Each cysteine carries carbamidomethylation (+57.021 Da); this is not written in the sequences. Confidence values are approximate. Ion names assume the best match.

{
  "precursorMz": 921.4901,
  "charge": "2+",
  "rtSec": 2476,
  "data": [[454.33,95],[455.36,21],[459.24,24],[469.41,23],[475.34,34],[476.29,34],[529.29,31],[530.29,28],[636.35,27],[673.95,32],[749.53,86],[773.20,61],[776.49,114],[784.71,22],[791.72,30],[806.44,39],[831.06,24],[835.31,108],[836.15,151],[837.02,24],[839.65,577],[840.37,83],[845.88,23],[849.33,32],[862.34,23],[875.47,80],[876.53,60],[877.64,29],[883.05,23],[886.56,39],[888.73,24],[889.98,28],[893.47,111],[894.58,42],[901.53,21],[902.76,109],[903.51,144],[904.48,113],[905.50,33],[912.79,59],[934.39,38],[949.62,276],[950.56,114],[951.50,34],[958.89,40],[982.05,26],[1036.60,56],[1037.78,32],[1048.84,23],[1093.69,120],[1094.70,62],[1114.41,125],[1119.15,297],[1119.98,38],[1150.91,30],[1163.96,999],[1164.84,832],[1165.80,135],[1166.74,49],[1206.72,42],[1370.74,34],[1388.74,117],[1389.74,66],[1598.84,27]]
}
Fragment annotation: 454.33 is y4; 949.62 is y9; 475.34 is y9^2+; 1036.60 is y10 +S; 1093.69 is y11 +G; 1206.72 is y12 +L; 636.35 is b5; 749.53 is b6 +L; 806.44 is b7 +G; 893.47 is b8 +S; 1388.74 is b13; 1598.84 is b15 +PL; 875.47 is b8-18; 1370.74 is b13-18; 455.36 is y4 M+1; 894.58 is b8 M+1; 950.56 is y9 M+1; 1037.78 is y10 M+1; 1094.70 is y11 M+1; 1389.74 is b13 M+1
Peptide candidates:
- LFEM[Oxidation]VLGSPPDSVPLPK (confidence 90%)
Modifications: oxidation on M4
Elemental formula: C85H136N18O25S
Precursor mass error: +0.6 ppm
Bond coverage: 6 of 16
From protein: MICOS complex subunit MIC60 (IMMT, F6R6Y0)
Location: 85-101
Residues whose order the peaks leave open: L1-V5, P9-V13, P14-L15, P16-K17

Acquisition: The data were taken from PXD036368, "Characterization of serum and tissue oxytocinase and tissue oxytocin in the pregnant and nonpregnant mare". Sample species: Equus caballus. Protein cleavage by trypsin. Acquired on Orbitrap Fusion. Fragment tolerance: 0.5 m/z.